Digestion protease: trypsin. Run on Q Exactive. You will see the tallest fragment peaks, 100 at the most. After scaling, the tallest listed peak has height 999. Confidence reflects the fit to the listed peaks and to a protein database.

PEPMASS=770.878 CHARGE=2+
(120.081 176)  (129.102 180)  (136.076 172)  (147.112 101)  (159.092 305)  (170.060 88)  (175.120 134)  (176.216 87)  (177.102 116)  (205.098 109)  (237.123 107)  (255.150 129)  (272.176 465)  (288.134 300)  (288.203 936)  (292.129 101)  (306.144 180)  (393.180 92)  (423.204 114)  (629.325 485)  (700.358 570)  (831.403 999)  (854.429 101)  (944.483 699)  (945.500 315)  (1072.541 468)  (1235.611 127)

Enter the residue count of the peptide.
It has 13 residues.

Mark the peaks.
| m/z | ion |
|---|---|
| 175.120 | y1 |
| 288.203 | y2 |
| 629.325 | y5 |
| 700.358 | y6 |
| 831.403 | y7 |
| 944.483 | y8 |
| 1072.541 | y9 |
| 1235.611 | y10 |
| 205.098 | b2 |
| 306.144 | b3 |
| 288.134 | b3-H2O |
| 177.102 | a2 |
| 292.129 | internal YQ |
| 120.081 | F immonium |
| 136.076 | Y immonium |

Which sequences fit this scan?
GFTYQIMAPEDLR - 99%

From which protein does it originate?
Cleavage and polyadenylation specificity factor (SHCRBa_261_M16_R_400, A0A059Q140, Saccharum hybrid), residues 503 to 515.

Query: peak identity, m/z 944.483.
The m/z 944.483 peak is y8, meaning the last 8 residues (IMAPEDLR), charge 1+.